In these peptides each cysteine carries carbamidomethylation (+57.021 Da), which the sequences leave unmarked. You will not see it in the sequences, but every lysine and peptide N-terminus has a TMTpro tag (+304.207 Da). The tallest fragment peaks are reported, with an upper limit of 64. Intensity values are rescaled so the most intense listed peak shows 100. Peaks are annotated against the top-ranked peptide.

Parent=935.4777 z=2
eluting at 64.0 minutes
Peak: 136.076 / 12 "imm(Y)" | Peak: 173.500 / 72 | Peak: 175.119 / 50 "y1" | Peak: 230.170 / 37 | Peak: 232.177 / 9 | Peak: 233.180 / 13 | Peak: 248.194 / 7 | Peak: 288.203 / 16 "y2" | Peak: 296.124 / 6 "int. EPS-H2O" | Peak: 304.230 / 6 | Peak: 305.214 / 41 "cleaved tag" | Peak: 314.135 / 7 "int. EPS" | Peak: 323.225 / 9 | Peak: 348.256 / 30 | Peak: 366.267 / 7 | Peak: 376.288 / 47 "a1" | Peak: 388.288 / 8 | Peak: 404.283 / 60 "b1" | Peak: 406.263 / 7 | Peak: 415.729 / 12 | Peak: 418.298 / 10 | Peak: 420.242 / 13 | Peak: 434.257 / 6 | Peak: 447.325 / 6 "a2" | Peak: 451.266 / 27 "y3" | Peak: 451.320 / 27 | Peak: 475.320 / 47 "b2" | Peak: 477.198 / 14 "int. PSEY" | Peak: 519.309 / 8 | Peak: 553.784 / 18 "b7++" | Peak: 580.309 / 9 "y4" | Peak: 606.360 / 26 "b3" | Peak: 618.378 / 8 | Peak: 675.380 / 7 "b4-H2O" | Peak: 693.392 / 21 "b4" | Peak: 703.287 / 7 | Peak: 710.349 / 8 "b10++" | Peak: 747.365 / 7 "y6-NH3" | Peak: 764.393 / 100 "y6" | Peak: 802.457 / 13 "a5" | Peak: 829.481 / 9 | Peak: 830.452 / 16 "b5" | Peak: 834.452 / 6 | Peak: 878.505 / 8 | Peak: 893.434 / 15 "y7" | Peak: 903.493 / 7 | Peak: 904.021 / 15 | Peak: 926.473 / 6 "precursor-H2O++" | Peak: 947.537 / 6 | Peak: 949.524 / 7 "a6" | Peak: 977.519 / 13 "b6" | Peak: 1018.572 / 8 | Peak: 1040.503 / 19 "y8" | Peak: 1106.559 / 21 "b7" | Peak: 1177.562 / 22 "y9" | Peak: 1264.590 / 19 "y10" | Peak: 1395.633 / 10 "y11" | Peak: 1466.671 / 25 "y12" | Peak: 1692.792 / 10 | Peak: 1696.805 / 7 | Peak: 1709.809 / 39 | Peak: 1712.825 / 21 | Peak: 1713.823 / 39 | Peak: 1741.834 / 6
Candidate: VAMSHFEPSEYIR
Confidence in the match: 99%
Mods: only the fixed ones
Molecular formula: C78[13C]7H129N19[15N]2O24S
Calculated monoisotopic mass: 1868.9416 Da
Bond coverage: 11 of 12
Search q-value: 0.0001
Protein: Aconitate hydratase, mitochondrial (Aco2, Q9ER34)
Residues: 32-44
Protein's organism: Rattus norvegicus
Precursor neutral mass: 1868.941 Da
Order not shown by the fragments: P8-S9

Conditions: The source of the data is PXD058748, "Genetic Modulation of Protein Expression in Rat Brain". Source organism: Rattus norvegicus. Sample conditions: material: whole brain. Peptides were generated by digestion with trypsin. The instrument in this experiment was Orbitrap Fusion; ions were fragmented by HCD.